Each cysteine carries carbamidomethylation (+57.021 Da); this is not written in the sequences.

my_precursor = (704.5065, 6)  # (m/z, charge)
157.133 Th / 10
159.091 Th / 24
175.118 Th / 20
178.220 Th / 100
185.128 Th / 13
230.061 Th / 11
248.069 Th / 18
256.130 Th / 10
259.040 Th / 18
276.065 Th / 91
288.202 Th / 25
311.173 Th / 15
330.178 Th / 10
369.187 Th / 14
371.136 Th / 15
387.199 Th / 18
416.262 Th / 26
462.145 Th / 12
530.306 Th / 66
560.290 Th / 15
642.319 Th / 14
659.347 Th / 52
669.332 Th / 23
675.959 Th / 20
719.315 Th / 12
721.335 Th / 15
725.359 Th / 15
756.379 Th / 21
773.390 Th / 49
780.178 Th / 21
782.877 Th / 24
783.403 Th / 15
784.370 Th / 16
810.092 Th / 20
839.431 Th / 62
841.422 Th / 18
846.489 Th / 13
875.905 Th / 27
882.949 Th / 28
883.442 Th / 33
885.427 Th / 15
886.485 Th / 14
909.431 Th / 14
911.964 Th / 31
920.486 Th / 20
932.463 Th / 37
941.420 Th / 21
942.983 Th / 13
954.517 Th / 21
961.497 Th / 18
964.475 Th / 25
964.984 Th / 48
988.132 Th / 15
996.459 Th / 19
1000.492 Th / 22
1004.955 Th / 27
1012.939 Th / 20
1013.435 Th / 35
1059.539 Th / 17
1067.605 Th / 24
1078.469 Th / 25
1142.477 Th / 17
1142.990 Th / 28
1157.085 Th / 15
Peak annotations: {"y1 +R": 175.118, "y2 +L": 288.202, "y3 +Q": 416.262, "y4 +N": 530.306, "y5 +E": 659.347, "y5++": 330.178, "y6 +N": 773.390, "y6++": 387.199, "y7 +L": 886.485, "y15++": 920.486, "b2 +DC": 276.065, "b3 +W": 462.145, "b17++": 1012.939, "b18++ +M": 1078.469, "b18+++": 719.315, "b19++ +Q": 1142.477, "b24+++": 988.132, "y5-NH3": 642.319, "y15-NH3++": 911.964, "y16-NH3++": 961.497, "a2": 248.069, "int(PVN)": 311.173, "Imm-W": 159.091, "b17++ M+1": 1013.435}
Best match: DCWSTCTLSHDIHTPVNMQVLK(gg)SHGLFGLNENQLR
Confidence in the match: good
Modified residues: a diglycine remnant of ubiquitin on K22
Monoisotopic mass: 4220.9943 Da
Share of listed intensity explained: 41%
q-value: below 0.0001
From protein: Zinc finger CCCH-type antiviral protein 1-like (ZC3HAV1L, Q96H79)
Observed mass: 4220.995 Da
Order taken from the database: D1-C2, S4-N17, L21-H24, G25-G28

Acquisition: Source species: Homo sapiens. Conditions of this sample: strain: HEK293T; material: cells; genotype: mysterin RING finger mutant (H4014N) overexpression; extract: K-ε-GG ubiquitin remnant peptide enrichment. Digestion protease: trypsin. MS instrument: Orbitrap Fusion Lumos | fragmentation: HCD.